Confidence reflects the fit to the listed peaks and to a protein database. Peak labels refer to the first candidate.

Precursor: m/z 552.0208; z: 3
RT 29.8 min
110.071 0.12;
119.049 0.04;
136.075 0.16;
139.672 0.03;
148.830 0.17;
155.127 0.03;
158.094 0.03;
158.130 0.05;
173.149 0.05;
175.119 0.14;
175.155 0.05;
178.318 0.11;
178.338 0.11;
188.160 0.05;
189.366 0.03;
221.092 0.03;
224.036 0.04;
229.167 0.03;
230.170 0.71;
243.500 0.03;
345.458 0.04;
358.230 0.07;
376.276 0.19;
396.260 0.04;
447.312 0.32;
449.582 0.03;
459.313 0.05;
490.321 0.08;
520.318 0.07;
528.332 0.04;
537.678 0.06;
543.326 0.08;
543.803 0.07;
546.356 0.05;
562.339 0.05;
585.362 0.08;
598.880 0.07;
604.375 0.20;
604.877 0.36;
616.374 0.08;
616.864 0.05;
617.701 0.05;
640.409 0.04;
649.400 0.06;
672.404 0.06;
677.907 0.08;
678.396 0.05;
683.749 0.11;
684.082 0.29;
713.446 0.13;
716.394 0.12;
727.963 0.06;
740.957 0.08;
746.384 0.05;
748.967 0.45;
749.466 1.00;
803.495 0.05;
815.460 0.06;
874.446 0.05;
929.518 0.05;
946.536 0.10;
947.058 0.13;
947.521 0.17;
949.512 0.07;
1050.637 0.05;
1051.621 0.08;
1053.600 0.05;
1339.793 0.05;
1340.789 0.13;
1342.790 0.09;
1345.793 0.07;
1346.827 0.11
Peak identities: 376.276 is y1 +K[TMT6plex], 447.312 is y2 +A, 562.339 is y3 +D, 459.313 is b2 +TK[TMT6plex], 490.321 is b4 2+ +YK[TMT6plex], 604.375 is b6 2+ +LD, 136.075 is Imm-Y, 230.170 is whole tag
Rank 1: TK[TMT6plex]YK[TMT6plex]LDAK[TMT6plex] (80%); alternatively anything else (20%)

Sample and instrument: Source species: Homo sapiens. Experimental condition: material: cultured cells. The peptides come from proteins digested with trypsin. Precursors were fragmented using HCD; instrument: Orbitrap Fusion Lumos.